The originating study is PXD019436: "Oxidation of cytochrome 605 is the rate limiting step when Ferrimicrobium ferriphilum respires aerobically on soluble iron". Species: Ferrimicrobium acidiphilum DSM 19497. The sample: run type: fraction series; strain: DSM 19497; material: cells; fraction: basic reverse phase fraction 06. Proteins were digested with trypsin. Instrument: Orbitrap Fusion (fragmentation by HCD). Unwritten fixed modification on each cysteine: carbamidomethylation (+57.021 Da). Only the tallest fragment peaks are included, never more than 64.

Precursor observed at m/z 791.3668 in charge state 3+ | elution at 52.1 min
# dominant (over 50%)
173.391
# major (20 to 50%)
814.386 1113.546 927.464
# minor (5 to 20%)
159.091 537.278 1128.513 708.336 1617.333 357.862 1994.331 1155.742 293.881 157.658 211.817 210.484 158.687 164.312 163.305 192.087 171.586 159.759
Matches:
* M(+15.99)TFIQAYEQMWLNYTNFR [strong, 85%]
Modifications: oxidation on M1; Formula: C109H154N26O30S2; Calculated monoisotopic mass: 2371.0766 Da; Error: +0.8 ppm; Matched intensity: 43%; Bond coverage: 6 of 17; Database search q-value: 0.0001; From protein: Inner membrane protein YhaH (yhaH, A0A0D8FQV8); Protein positions: 1-18
Peak identities:
  159.091 immonium W
  537.278 y4
  708.336 b6
  814.386 y6
  927.464 y7
  1113.546 y8
  1128.513 b9